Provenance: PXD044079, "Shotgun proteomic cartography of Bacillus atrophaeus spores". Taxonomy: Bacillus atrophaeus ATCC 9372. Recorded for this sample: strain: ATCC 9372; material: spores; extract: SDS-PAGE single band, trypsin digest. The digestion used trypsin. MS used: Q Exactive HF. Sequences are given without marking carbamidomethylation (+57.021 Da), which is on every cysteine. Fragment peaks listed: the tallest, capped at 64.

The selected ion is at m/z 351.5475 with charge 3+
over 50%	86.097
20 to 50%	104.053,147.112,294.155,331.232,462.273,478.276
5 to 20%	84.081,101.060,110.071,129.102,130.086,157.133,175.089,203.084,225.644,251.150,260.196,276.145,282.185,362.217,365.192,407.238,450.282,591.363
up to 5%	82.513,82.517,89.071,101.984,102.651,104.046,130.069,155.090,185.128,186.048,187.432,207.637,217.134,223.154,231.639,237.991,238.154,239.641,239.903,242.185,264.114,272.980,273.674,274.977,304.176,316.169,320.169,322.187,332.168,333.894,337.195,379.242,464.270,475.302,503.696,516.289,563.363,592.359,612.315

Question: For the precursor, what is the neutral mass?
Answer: It comes to 1051.621 Da, via (m/z − 1.00728) × 3.

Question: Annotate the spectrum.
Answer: 147.11 = y1; 260.20 = y2; 331.23 = y3; 462.27 = y4; 231.64 = y4^2+; 294.16 = b3; 407.24 = b4; 478.28 = b5; 239.64 = b5^2+; 591.36 = b6; 130.09 = y1-NH3; 242.19 = y2-H2O; 276.15 = b3-H2O; 129.10 = a2; 379.24 = a4; 450.28 = a5; 563.36 = a6; 157.13 = internal LA-CO; 175.09 = internal MA-CO; 185.13 = internal LA; 203.08 = internal MA; 223.15 = internal HL-CO; 251.15 = internal HL; 316.17 = internal AIM; 322.19 = internal HLA; 84.08 = imm. K-NH3; 86.10 = imm. L/I; 104.05 = imm. M; 110.07 = imm. H

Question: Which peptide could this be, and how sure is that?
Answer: GVHLAIMAIK
Chance of being right: 99%
Could also be: -

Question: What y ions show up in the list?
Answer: y1, y2, y3 and y4.